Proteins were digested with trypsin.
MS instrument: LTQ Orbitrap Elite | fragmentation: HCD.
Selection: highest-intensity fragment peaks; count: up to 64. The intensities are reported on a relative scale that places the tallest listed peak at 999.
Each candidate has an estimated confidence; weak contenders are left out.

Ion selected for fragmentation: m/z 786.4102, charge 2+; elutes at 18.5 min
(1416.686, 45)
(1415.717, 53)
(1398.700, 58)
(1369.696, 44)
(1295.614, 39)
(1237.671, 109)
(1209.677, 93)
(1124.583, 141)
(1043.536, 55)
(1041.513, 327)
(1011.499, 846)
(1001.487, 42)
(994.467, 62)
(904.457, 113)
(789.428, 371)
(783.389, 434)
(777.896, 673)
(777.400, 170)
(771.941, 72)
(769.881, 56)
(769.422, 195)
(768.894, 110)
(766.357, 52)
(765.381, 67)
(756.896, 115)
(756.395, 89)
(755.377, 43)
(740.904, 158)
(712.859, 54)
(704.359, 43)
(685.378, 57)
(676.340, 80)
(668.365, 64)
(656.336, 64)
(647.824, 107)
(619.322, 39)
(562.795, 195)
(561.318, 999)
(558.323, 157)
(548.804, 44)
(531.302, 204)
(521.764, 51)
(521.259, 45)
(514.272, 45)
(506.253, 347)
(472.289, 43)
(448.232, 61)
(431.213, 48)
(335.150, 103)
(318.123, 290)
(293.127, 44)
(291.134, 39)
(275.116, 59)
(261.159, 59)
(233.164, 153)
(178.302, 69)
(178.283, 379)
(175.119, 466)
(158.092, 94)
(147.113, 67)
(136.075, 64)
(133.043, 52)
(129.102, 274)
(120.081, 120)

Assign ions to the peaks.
{"175.119": "y1 +R", "335.150": "y2 +C[Carbamidomethyl]", "448.232": "y3 +I", "561.318": "y4 +L", "676.340": "y5 +D", "789.428": "y6 +L", "904.457": "y7 +D", "1041.513": "y8 +H", "521.259": "y8++", "656.336": "y10++ +NR", "261.159": "b2 +FL", "531.302": "b4 +NR", "668.365": "b5 +H", "783.389": "b6 +D", "1011.499": "b8 +LD", "506.253": "b8++", "1124.583": "b9 +L", "562.795": "b9++", "1237.671": "b10 +I", "158.092": "y1-NH3", "318.123": "y2-NH3", "647.824": "y10-NH3++", "704.359": "y11-NH3++", "514.272": "b4-NH3", "765.381": "b6-H2O", "766.357": "b6-NH3", "994.467": "b8-NH3", "233.164": "a2", "1209.677": "a10", "777.400": "prec-H2O++", "777.896": "prec-NH3++", "120.081": "Imm-F", "133.043": "Imm-C(cam)", "521.764": "y8++ M+1"}

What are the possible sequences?
FLNRHDLDLIC[Carbamidomethyl]R
Est. probability: 0.99
Close rivals: nothing close

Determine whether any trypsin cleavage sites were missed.
1, on the C-terminal side of R4.

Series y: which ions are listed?
y1, y2, y3, y4, y5, y6, y7, y8 and y10.

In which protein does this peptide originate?
Serine/threonine-protein phosphatase PP1-beta catalytic subunit (Ppp1cb, P62141), residues 234 to 245.